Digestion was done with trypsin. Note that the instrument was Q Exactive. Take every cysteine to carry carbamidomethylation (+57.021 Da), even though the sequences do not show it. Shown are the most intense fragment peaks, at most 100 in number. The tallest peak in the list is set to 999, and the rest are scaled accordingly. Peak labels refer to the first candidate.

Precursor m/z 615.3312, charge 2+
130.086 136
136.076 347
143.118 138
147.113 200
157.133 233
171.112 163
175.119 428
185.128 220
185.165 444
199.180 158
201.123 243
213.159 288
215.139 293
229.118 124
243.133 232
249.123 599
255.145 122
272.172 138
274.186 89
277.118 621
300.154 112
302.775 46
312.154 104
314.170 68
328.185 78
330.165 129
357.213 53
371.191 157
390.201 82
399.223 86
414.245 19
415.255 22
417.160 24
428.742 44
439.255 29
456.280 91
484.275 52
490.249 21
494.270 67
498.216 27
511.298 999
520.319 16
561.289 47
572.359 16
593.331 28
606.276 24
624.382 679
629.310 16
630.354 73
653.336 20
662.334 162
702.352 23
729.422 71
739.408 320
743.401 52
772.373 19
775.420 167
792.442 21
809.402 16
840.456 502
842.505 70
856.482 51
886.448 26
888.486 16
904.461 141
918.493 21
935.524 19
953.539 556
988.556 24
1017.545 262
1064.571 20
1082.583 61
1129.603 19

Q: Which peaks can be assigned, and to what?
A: 175.12 [y1], 272.17 [y2], 414.25 [y4], 511.30 [y5], 624.38 [y6], 739.41 [y7], 840.46 [y8], 953.54 [y9], 1082.58 [y10], 277.12 [b2], 390.20 [b3], 606.28 [b5], 255.15 [y2-NH3], 494.27 [y5-NH3], 935.52 [y9-H2O], 1064.57 [y10-H2O], 249.12 [a2], 201.12 [int(DI-CO)], 215.14 [int(LT)], 229.12 [int(DI)], 243.13 [int(Q[Deamidated]L)], 312.15 [int(LTD-H2O)], 330.17 [int(LTD)]

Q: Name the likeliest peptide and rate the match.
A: {"FQ[Deamidated]LTDIPAAPR": "99%"}

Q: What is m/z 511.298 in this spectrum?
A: m/z 511.298, ion y5, the last 5 residues (PAAPR), charge 1+.

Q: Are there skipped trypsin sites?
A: None present.